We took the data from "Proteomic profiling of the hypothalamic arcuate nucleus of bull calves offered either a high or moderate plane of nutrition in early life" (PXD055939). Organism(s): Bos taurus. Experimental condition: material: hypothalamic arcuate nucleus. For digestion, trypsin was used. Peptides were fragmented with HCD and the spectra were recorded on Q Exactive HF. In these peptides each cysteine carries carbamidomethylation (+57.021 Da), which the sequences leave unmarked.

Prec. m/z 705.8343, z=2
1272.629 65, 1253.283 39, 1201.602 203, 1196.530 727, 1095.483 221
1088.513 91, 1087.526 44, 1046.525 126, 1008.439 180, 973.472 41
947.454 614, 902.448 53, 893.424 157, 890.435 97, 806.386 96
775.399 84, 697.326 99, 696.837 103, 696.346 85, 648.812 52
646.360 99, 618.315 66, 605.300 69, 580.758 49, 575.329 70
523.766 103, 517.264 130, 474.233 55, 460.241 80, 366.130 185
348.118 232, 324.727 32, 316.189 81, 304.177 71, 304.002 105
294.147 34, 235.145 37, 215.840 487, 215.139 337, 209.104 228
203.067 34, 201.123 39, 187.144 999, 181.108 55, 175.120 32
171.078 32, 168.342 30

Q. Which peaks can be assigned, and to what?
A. 460.241 (y(4)+); 517.264 (y(5)+); 618.315 (y(6)+); 806.386 (y(8)+); 893.424 (y(9)+); 1008.439 (y(10)+); 1095.483 (y(11)+); 1196.530 (y(12)+); 215.139 (b(2)+); 316.189 (b(3)+); 187.144 (a(2)+); 696.837 (parent-H2O++); 697.326 (parent-NH3++); 203.067 (int. SD)

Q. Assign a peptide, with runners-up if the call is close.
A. TITSDSTSTGPSEK (99%)

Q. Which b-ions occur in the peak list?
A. b2 and b3.